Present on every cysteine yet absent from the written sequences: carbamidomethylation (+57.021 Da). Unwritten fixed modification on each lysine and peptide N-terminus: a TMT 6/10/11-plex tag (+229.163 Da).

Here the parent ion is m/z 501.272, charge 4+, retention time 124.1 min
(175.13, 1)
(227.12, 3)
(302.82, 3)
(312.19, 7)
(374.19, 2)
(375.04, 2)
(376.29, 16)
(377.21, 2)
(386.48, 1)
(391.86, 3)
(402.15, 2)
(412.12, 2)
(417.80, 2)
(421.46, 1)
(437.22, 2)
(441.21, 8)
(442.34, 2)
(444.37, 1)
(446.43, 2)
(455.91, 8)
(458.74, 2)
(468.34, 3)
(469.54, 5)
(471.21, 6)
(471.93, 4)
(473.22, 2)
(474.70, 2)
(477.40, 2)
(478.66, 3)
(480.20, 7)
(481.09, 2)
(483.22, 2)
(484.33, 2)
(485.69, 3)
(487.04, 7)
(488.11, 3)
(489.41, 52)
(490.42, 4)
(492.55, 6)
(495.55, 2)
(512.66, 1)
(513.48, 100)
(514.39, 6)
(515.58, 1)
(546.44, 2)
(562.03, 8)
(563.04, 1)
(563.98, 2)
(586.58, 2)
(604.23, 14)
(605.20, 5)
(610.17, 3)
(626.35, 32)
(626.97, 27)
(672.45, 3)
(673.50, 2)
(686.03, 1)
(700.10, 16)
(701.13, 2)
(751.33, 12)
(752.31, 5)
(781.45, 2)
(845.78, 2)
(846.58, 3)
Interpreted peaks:
| m/z | ion |
|---|---|
| 312.19 | y2 +HR |
| 441.21 | y3 +E |
| 604.23 | y4 +Y |
| 302.82 | y4++ |
| 751.33 | y5 +F |
| 376.29 | y5++ |
| 489.41 | y7++ +PE |
| 391.86 | b5++ |
| 455.91 | b6++ +Q |
| 513.48 | b7++ +D |
| 562.03 | b8++ +P |
| 626.35 | b9++ +E |
| 700.10 | b10++ +F |
| 468.34 | b2-NH3 |
| 442.34 | y3 isotope |
| 605.20 | y4 isotope |
| 752.31 | y5 isotope |
ID: RVALLQDPEFYEHR
Confidence in the match: almost certain, 99%
Runners-up: none found
Formula: C88[13C]4H141N24[15N]O25
Intensity explained: 67%

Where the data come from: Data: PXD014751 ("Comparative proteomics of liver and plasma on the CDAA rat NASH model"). The sample is from Rattus norvegicus. Sample conditions: strain: Han Wistar (RjHan:WI); time: 12 weeks on diet; diet: CDAA and CSAA animals mixed in one TMT plex. Proteolysis: trypsin. Tandem mass spectra were obtained on Orbitrap Fusion Lumos by means of CID fragmentation. Fragment m/z values are accurate only to about 0.5.